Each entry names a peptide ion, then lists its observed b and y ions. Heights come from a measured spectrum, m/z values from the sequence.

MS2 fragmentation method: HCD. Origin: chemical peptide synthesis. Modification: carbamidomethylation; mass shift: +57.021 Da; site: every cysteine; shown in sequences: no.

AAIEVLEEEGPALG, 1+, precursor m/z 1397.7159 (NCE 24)
357.2133 7 y(4)+
385.2082 7 b(4)+
414.2347 5 y(5)+
484.2766 31 b(5)+
543.2773 9 y(6)+
597.3607 32 b(6)+
672.3199 18 y(7)+
726.4033 43 b(7)+
801.3625 13 y(8)+
855.4458 68 b(8)+
914.4465 10 y(9)+
984.4884 97 b(9)+
1013.5150 6 y(10)+
1041.5099 100 b(10)+
1138.5626 8 b(11)+
1142.5576 2 y(11)+
1209.5997 65 b(12)+
1322.6838 64 b(13)+

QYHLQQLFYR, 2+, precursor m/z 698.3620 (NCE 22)
175.1190 8 y(1)+
292.1292 8 b(2)+
338.1823 8 y(2)+
429.1881 17 b(3)+
485.2507 12 y(3)+
542.2722 9 b(4)+
552.8011 100 y(8)++
598.3348 8 y(4)+
634.3328 8 y(9)++
670.3307 7 b(5)+
726.3933 14 y(5)+
798.3893 5 b(6)+
854.4519 34 y(6)+
911.4734 5 b(7)+
967.5359 29 y(7)+
1058.5417 4 b(8)+
1104.5948 23 y(8)+
1221.6051 3 b(9)+

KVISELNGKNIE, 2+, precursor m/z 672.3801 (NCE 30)
148.0604 35 y(1)+
228.1707 37 b(2)+
261.1445 39 y(2)+
341.2547 57 b(3)+
375.1874 13 y(3)+
428.2867 13 b(4)+
485.2900 13 b(9)++
503.2824 11 y(4)+
542.3115 96 b(10)++
557.3293 24 b(5)+
560.3038 28 y(5)+
598.8535 100 b(11)++
670.4134 28 b(6)+
674.3468 33 y(6)+
784.4564 24 b(7)+
787.4308 30 y(7)+
841.4778 20 b(8)+
916.4734 13 y(8)+
969.5728 80 b(9)+
1003.5055 65 y(9)+
1083.6157 22 b(10)+
1116.5895 76 y(10)+
1215.6580 22 y(11)+

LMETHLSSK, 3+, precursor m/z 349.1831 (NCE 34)
147.1128 77 y(1)+
234.1448 54 y(2)+
245.1318 3 b(2)+
286.1635 43 y(5)++
321.1768 100 y(3)+
336.6874 22 y(6)++
401.2087 5 y(7)++
434.2609 89 y(4)+
466.7289 6 y(8)++
571.3198 40 y(5)+
612.2810 9 b(5)+
672.3675 44 y(6)+
801.4101 25 y(7)+

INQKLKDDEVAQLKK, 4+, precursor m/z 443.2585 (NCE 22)
147.1128 8 y(1)+
514.9665 17 y(13)+++
516.3504 8 y(4)+
542.7853 17 b(9)++
552.9808 100 y(14)+++
587.3875 8 y(5)+
592.3195 17 b(10)++

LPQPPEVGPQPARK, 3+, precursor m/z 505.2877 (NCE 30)
211.1441 4 b(2)+
236.1555 3 y(4)++
339.2027 3 b(3)+
348.7112 14 y(6)++
377.2219 12 y(7)++
426.7561 5 y(8)++
436.2554 2 b(4)+
471.3038 53 y(4)+
491.2774 1 y(9)++
539.8038 16 y(10)++
588.3302 100 y(11)++
599.3624 6 y(5)+
652.3595 2 y(12)++
662.3508 13 b(6)+
696.4152 10 y(6)+
700.8859 2 y(13)++
753.4366 12 y(7)+
761.4192 6 b(7)+
818.4407 13 b(8)+
852.5050 4 y(8)+
981.5476 1 y(9)+
1078.6003 4 y(10)+
1175.6531 2 y(11)+

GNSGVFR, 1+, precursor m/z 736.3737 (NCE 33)
175.1190 100 y(1)+
259.1037 12 b(3)+
316.1252 25 b(4)+
322.1874 16 y(2)+
415.1936 29 b(5)+
421.2558 9 y(3)+
478.2773 14 y(4)+
562.2620 9 b(6)+
565.3093 12 y(5)+

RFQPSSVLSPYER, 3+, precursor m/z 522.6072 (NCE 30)
175.1190 10 y(1)+
216.6213 4 b(3)++
265.1477 3 b(4)++
282.6425 35 y(4)++
308.6637 4 b(5)++
326.1585 13 y(5)++
401.7140 1 b(7)++
432.2354 39 b(3)+
467.2249 12 y(3)+
501.7720 4 b(9)++
564.2776 86 y(4)+
616.3202 8 b(5)+
651.3097 100 y(5)+
703.3522 45 b(6)+
764.3937 59 y(6)+
802.4206 75 b(7)+
863.4622 6 y(7)+
915.5047 16 b(8)+
950.4942 12 y(8)+
1002.5367 5 b(9)+

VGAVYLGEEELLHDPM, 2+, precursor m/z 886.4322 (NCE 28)
157.0972 12 b(2)+
228.1343 69 b(3)+
247.1111 36 y(2)+
327.2027 34 b(4)+
362.1380 13 y(3)+
490.2660 28 b(5)+
499.1969 33 y(4)+
603.3501 19 b(6)+
612.2810 12 y(5)+
641.8029 3 y(11)++
660.3715 2 b(7)+
705.8668 2 b(13)++
723.3345 7 y(12)++
725.3651 10 y(6)+
763.3803 5 b(14)++
772.8687 3 y(13)++
789.4141 3 b(8)+
808.3873 11 y(14)++
854.4077 12 y(7)+
918.4567 3 b(9)+
983.4503 12 y(8)+
1047.4993 5 b(10)+
1112.4928 14 y(9)+
1160.5834 4 b(11)+
1169.5143 100 y(10)+
1273.6675 3 b(12)+
1282.5984 50 y(11)+
1410.7263 5 b(13)+
1445.6617 51 y(12)+
1525.7533 10 b(14)+
1544.7301 4 y(13)+

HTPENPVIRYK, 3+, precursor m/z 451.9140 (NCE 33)
147.1128 4 y(1)+
233.1082 2 b(4)++
239.1139 48 b(2)+
290.1297 4 b(5)++
290.1843 2 y(4)++
310.1761 4 y(2)+
336.1666 1 b(3)+
388.2449 24 y(6)++
445.2664 2 y(7)++
465.2092 21 b(4)+
466.2773 8 y(3)+
558.3140 5 y(9)++
579.2521 68 b(5)+
579.3613 100 y(4)+
604.3146 1 b(10)++
608.8379 2 y(10)++
678.4297 32 y(5)+
775.4825 42 y(6)+
889.5254 8 y(7)+
1018.5680 3 y(8)+

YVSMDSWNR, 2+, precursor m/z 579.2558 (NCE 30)
175.1190 3 y(1)+
263.1390 15 b(2)+
289.1619 1 y(2)+
350.1711 5 b(3)+
475.2412 2 y(3)+
562.2732 17 y(4)+
677.3002 15 y(5)+
808.3406 9 y(6)+
895.3727 100 y(7)+
994.4411 6 y(8)+

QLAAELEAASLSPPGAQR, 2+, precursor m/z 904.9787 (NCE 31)
175.1190 11 y(1)+
242.1499 23 b(2)+
303.1775 5 y(2)+
313.1870 18 b(3)+
384.2242 7 b(4)+
513.2667 11 b(5)+
528.2889 11 y(5)+
625.3416 100 y(6)+
626.3508 24 b(6)+
712.3737 46 y(7)+
713.3702 15 y(14)++
755.3934 7 b(7)+
825.4577 20 y(8)+
826.4305 10 b(8)+
897.4677 7 b(9)+
912.4897 48 y(9)+
983.5269 40 y(10)+
984.4996 19 b(10)+
1054.5640 41 y(11)+
1183.6066 41 y(12)+
1184.6157 21 b(12)+
1296.6907 30 y(13)+
1425.7333 15 y(14)+
1496.7704 15 y(15)+
1567.8075 14 y(16)+
1634.8384 3 b(17)+

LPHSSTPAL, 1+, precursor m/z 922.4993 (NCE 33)
211.1441 10 b(2)+
300.1918 41 y(3)+
348.2030 63 b(3)+
401.2395 10 y(4)+
435.2350 40 b(4)+
522.2671 19 b(5)+
623.3148 52 b(6)+
712.3624 100 y(7)+
791.4046 14 b(8)+
809.4152 31 y(8)+

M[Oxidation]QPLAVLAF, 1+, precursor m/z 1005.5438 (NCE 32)
166.0863 3 y(1)+
237.1234 5 y(2)+
276.1013 100 b(2)+
373.1540 18 b(3)+
486.2381 43 b(4)+
557.2752 76 b(5)+
656.3436 52 b(6)+
730.4498 16 y(7)+
769.4277 17 b(7)+
840.4648 9 b(8)+